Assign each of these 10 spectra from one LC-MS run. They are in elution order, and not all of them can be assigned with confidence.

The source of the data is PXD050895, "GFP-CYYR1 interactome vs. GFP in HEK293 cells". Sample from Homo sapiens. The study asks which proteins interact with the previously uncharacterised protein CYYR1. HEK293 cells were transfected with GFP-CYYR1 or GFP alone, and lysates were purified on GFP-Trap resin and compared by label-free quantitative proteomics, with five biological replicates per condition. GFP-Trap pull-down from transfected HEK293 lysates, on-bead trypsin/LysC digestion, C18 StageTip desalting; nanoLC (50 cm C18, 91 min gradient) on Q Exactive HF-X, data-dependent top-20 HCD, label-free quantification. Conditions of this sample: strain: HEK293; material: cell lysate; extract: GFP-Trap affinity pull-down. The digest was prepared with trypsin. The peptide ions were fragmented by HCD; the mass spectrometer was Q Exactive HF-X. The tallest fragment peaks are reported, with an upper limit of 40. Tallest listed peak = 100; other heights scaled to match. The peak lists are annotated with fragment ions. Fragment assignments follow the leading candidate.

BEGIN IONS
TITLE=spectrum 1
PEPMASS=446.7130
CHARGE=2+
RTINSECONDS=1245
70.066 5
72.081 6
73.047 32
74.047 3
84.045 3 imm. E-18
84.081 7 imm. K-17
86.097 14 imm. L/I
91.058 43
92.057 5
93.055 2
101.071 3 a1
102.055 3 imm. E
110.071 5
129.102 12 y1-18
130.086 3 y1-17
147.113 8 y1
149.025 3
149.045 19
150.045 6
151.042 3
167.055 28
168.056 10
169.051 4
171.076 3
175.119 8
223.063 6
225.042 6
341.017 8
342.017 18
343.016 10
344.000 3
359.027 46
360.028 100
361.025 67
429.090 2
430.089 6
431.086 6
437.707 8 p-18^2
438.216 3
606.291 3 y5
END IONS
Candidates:
1) QSACNLEK (prob. 90%)
Chemical formula: C35H61N11O14S | Calculated monoisotopic mass: 891.4120 Da | Protein match: Myosin-9 (MYH9, P35579) | Protein positions: 1434-1441

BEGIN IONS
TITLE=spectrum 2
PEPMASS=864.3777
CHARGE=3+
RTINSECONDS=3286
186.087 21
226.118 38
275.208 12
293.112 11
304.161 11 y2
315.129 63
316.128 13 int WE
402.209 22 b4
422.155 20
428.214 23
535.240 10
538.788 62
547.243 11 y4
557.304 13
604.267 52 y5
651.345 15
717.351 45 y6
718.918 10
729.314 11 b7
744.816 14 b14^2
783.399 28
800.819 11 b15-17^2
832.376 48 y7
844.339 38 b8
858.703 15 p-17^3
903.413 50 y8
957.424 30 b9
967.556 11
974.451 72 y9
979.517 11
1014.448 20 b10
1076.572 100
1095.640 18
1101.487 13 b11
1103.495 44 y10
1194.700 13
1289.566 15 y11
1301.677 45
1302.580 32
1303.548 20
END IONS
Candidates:
1) RSASPDDDLGSSNWEAADLGNEER (prob. 99%)
Chemical formula: C104H159N33O45 | Calculated monoisotopic mass: 2590.1168 Da | Protein match: Small acidic protein (SMAP, O00193) | Protein positions: 14-37
Probably co-isolated: ANELPQPPVPEPANAGK (2+), giving 186.09 is b2, 315.13 is b3, 428.21 is b4, 557.30 is y6, 783.40 is y8, 979.52 is y10, 1076.57 is y11, 1301.68 is y13

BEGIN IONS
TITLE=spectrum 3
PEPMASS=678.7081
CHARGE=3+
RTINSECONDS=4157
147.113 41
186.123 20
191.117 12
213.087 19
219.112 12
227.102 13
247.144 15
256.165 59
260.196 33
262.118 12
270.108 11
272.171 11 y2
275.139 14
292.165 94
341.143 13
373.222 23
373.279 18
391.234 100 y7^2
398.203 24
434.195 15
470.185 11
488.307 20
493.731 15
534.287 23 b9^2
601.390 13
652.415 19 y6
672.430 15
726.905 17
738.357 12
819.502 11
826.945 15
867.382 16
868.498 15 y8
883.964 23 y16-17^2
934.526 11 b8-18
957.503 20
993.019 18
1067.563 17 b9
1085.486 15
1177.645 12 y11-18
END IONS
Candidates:
1) LHRIGDFIDVSEGPLIPR (prob. 90%)
Chemical formula: C92H148N26O26 | Calculated monoisotopic mass: 2033.1058 Da | Protein match: Large ribosomal subunit protein mL39 (MRPL39, Q9NYK5) | Protein positions: 254-271

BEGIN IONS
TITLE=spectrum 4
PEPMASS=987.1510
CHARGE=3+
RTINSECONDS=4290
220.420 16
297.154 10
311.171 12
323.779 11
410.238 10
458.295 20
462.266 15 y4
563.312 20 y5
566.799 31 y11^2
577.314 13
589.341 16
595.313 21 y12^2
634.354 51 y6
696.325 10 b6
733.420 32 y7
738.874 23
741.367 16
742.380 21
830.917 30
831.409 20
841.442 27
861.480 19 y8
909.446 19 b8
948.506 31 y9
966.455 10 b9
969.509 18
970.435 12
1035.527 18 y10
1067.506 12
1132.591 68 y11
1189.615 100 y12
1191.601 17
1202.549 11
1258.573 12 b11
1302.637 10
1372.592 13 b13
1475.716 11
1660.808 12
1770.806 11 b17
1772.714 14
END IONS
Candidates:
1) KSFAFDNVGYEGGLDGLGPSSQVATSTVR (prob. 99%)
Chemical formula: C129H199N35O45 | Calculated monoisotopic mass: 2958.4359 Da | Protein match: Copper-transporting ATPase 2 (ATP7B, P35670) | Protein positions: 35-63

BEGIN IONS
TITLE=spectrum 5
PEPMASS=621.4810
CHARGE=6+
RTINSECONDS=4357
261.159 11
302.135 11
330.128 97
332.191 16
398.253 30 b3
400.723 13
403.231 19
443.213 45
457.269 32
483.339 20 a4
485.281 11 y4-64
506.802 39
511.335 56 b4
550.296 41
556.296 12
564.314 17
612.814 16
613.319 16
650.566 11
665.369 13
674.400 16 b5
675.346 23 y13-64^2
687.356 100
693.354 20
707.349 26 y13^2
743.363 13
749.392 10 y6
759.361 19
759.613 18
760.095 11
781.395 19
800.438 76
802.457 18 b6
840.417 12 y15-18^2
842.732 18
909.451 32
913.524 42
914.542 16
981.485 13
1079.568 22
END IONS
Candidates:
1) RLQLYQLFHYLNHWNHFGSGYRGSSLNIM[Oxidation]R (prob. 60%)

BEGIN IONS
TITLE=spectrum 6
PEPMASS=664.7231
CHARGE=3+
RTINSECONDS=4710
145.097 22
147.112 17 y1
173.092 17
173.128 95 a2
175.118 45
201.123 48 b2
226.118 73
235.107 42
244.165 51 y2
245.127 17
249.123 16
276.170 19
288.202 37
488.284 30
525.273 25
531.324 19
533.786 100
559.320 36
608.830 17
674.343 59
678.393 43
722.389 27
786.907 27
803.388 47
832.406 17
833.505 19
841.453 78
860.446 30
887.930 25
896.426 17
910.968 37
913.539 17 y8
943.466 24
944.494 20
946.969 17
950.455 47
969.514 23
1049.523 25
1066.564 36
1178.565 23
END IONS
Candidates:
1) SIFKPFIFVDDVKLVPK (prob. 90%)
Chemical formula: C99H154N20O23 | Calculated monoisotopic mass: 1991.1496 Da | Protein match: Secernin-1 (SCRN1, Q12765) | Protein positions: 303-319
Probably co-isolated: VTQDELKEVFEDAAEIR (3+), giving 175.12 is y1, 288.20 is y2, 488.28 is y4, 559.32 is y5, 674.34 is y6, 803.39 is y7, 943.47 is b8, 950.46 is y8, 1049.52 is y9, 1178.57 is y10

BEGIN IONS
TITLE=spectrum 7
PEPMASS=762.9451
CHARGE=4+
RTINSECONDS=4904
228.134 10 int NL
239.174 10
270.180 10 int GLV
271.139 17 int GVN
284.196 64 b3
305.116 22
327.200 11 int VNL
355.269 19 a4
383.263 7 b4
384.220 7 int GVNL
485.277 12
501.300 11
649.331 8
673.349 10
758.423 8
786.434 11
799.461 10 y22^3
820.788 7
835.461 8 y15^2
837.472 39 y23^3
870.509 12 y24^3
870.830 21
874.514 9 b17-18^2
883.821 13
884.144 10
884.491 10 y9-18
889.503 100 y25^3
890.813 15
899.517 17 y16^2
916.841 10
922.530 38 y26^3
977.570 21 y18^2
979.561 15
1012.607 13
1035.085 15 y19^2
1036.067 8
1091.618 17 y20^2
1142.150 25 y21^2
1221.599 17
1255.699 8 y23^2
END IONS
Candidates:
1) LGLVGVNLTLDGVKSWLKPRLGQEATVGK (prob. 90%)
Chemical formula: C138H234N38O39 | Calculated monoisotopic mass: 3047.7495 Da | Protein match: ATP-citrate synthase (ACLY, P53396) | Protein positions: 69-97
Probably co-isolated: GDINILLIGDPSVAK (2+), giving 501.30 is y5, 673.35 is y7, 786.43 is y8, 1012.61 is y10

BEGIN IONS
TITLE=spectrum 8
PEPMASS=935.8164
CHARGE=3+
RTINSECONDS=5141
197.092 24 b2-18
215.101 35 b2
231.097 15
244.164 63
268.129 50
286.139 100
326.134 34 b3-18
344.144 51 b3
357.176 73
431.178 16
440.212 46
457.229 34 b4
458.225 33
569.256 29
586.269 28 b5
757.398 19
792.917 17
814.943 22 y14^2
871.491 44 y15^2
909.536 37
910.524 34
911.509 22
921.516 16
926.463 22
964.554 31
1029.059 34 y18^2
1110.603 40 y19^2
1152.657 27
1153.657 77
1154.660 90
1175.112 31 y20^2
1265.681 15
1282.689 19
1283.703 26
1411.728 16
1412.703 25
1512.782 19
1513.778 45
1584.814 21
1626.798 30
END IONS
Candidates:
1) [Acetyl]-ATELEYESVLCVKPDVSVYRIPPR (prob. 90%)
Chemical formula: C126H201N31O39S | Calculated monoisotopic mass: 2804.4419 Da | Protein match: Adaptin ear-binding coat-associated protein 1 (NECAP1, Q8NC96) | Protein positions: 2-25

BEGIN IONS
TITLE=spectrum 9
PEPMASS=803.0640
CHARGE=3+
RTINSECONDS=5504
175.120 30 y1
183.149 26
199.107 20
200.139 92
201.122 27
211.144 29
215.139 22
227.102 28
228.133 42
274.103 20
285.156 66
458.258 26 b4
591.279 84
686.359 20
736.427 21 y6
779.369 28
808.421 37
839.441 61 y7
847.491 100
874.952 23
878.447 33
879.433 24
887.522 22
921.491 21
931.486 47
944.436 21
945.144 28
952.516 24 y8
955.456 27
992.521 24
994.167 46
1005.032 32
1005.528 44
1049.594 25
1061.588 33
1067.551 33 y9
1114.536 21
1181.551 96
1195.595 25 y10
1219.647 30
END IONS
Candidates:
1) TKEVPDGENLEQDLCTFLISR (prob. 90%)
Chemical formula: C103H167N27O37S | Calculated monoisotopic mass: 2406.1737 Da | Protein match: Phosphatidylinositol 3-kinase catalytic subunit type 3 (PIK3C3, Q8NEB9) | Protein positions: 462-482

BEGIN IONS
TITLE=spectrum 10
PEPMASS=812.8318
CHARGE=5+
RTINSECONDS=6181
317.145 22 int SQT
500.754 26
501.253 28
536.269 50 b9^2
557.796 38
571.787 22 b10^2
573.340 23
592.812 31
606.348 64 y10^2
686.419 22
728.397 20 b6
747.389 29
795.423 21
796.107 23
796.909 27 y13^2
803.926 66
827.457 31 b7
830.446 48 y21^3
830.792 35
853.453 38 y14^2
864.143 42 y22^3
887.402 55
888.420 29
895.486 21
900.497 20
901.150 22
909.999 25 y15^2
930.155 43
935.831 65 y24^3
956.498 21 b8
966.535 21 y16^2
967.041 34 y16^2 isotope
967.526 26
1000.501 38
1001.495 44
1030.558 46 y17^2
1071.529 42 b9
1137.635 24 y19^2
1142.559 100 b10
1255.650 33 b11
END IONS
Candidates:
1) TLRVEEVEDAISQTSQTLQLLIEHDPVSQRLDQLR (prob. 90%)
Chemical formula: C173H291N51O61 | Calculated monoisotopic mass: 4059.1237 Da | Protein match: LIM domain kinase 2 (LIMK2, P53671) | Protein positions: 214-248